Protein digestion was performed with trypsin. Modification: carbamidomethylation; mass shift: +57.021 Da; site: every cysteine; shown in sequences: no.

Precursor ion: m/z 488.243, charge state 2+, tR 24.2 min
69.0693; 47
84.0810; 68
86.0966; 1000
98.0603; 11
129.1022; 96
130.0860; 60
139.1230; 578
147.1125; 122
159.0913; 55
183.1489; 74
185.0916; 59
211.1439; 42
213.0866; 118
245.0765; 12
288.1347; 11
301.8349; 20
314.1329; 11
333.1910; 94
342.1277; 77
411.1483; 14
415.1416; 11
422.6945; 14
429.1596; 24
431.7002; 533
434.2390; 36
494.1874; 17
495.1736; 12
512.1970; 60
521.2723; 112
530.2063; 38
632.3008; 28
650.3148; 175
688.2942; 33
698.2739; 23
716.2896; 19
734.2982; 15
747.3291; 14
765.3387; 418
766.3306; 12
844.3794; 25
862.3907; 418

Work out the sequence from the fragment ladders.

The uncharged mass of the precursor at m/z 488.243 (2+) is 974.471 Da.

y-ion series, C-terminus onward, starting at 19.018 (water plus a proton):
y1 147.1125: +128.0947 = K
y2 333.1910: +186.0785 = W
y3 434.2390: +101.0480 = T
y4 521.2723: +87.0333 = S
y5 650.3148: +129.0425 = E
y6 765.3387: +115.0239 = D
y7 862.3907: +97.0520 = P
Subtract the last y ion from the whole peptide (MH+): 113.09 = L/I

We match the spectrum to IPDESTWK, calculated mass 974.471 Da. The steps do not tell L from I, so the letters chosen there are not shown by the ladders.

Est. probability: 0.99
What each peak is: 86.0966 imm L/I, 431.7002 y(7)++, 862.3907 y(7), 765.3387 y(6), 650.3148 y(5), 147.1125 y(1), 213.0866 internal PD, 521.2723 y(4), 129.1022 y(1)-H2O, 333.1910 y(2), 342.1277 internal PDE, 183.1489 a(2), 84.0810 imm K-NH3, 130.0860 y(1)-NH3, 185.0916 internal PD-CO, 159.0913 imm W, 211.1439 b(2), 530.2063 internal PDEST, 434.2390 y(3), 632.3008 y(5)-H2O, 844.3794 y(7)-H2O, 429.1596 internal PDES, 716.2896 internal PDESTW, 747.3291 y(6)-H2O, 422.6945 y(7)-H2O++, 245.0765 internal DE, 288.1347 internal TW